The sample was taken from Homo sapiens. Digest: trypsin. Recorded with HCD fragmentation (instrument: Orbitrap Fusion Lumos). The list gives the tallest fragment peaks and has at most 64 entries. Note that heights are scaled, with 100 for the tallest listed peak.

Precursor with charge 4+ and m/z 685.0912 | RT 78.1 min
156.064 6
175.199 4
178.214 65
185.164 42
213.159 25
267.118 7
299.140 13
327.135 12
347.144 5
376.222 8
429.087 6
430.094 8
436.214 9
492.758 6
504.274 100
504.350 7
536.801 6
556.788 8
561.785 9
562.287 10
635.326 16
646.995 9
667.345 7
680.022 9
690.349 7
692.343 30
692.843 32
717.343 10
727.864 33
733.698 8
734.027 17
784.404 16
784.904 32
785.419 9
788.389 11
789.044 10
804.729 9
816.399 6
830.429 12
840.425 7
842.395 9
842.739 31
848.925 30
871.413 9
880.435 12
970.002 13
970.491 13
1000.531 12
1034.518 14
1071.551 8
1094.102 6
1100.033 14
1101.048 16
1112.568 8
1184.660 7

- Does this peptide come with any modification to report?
  Yes, record a diglycine remnant of ubiquitin on K7.

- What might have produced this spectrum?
  VLYYMEK[GG]ELANFDPSRPGPPSGR (99%)

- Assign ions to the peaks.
  504.274 [y10++], 185.164 [a2], 727.864 [y14++], 692.843 [y13++ isotope], 692.343 [y13++], 848.925 [y16++], 213.159 [b2], 734.027 [y19+++ isotope], 635.326 [y12++], 784.404 [y15++], 1034.518 [y18++], 1100.033 [y19++], 970.002 [y17++], 299.140 [int. YY-CO], 327.135 [int. YY], 562.287 [y11++ isotope], 646.995 [y17+++], 561.785 [y11++], 842.395 [y21+++], 733.698 [y19+++], 376.222 [b3], 840.425 [y16-NH3++], 667.345 [y7]